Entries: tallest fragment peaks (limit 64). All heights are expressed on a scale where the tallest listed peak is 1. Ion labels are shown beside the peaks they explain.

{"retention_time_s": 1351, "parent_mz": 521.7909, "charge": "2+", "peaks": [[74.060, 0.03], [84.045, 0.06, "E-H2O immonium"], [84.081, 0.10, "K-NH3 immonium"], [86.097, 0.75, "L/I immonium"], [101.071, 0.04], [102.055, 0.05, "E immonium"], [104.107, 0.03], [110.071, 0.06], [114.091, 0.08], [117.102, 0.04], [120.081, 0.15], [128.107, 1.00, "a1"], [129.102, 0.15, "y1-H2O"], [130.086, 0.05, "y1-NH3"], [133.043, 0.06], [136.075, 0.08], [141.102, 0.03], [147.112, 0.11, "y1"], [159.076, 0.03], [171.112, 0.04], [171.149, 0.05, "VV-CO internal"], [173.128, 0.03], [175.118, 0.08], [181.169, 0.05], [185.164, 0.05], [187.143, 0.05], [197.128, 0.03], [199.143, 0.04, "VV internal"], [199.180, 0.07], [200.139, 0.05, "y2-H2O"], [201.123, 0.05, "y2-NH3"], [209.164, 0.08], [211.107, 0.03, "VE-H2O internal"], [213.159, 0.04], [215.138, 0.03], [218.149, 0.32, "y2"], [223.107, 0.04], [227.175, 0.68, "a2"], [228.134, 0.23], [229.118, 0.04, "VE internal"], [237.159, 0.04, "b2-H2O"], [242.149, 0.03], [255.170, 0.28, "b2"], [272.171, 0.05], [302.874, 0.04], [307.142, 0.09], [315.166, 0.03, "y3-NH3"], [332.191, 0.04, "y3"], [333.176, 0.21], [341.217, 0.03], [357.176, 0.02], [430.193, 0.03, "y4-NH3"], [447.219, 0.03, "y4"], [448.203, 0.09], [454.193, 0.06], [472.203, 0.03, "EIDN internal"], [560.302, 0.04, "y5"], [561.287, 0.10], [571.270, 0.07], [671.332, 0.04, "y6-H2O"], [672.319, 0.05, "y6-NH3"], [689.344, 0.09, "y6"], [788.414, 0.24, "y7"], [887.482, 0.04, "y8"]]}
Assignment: (ac)-LVVEIDNAK, high, 90%
Elemental formula: C46H79N11O16 | Calculated monoisotopic mass: 1041.5706 Da | Matched intensity: 67% | Bonds covered: 8 of 8 | Precursor neutral mass: 1041.567 Da | Order not shown by the fragments: none

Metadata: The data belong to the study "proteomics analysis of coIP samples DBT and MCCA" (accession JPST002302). The sample was taken from Mus musculus. Experimental condition: treatment: anti-MCCA antibody pull-down. Proteolysis: trypsin. Precursors were fragmented using HCD; instrument: Q Exactive.